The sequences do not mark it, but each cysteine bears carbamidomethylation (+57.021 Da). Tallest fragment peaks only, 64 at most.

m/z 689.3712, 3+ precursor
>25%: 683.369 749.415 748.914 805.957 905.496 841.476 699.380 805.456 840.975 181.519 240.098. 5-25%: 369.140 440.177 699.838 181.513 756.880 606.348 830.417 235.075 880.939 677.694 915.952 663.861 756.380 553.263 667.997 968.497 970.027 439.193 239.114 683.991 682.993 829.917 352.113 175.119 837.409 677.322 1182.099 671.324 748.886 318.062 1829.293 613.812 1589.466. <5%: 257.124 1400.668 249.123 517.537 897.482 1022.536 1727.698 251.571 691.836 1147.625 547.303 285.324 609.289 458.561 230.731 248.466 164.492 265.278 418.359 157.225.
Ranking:
1. QQEAIVADLLQYSIYRR, confident, 99%
Theoretical neutral mass: 2065.0956 Da | Error: -1.9 ppm | Intensity explained: 66% | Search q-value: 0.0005 | Source protein: Uncharacterized protein (CHLRE_12g528250v5, A0A2K3D4L8) | Position in protein: 870-886 | Taxon: Chlamydomonas reinhardtii | Precursor neutral mass: 2065.092 Da
Ion assignments:
ion	m/z
y1	175.119
b2-H2O	239.114
b2-NH3	240.098
b2	257.124
b3-NH3	369.140
b4-H2O	439.193
b4-NH3	440.177
b5-NH3	553.263
y9++	606.348
y10++	663.861
precursor-H2O+++	683.369
y11++	699.380
y12++	748.914
y12++ M+1	749.415
y13++	805.456
y13++ M+1	805.957
b8-H2O	837.409
y14++	840.975
y14++ M+1	841.476
y15++	905.496
b9	968.497

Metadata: The sample derives from Chlamydomonas reinhardtii. Recorded for this sample: strain: CC-4422 (dhc1b-3, mt+); genotype: dhc1b-3 temperature-sensitive dynein-2 heavy chain mutant; material: cilia; treatment: 34 °C for 10 hours, in situ DSSO cross-linking; medium: Tris-acetate-phosphate (TAP); extract: DSSO cross-linked peptides, size exclusion chromatography fraction; fraction: SEC C4. Proteins were proteolysed with trypsin. Measurements were performed with Orbitrap Eclipse as the instrument.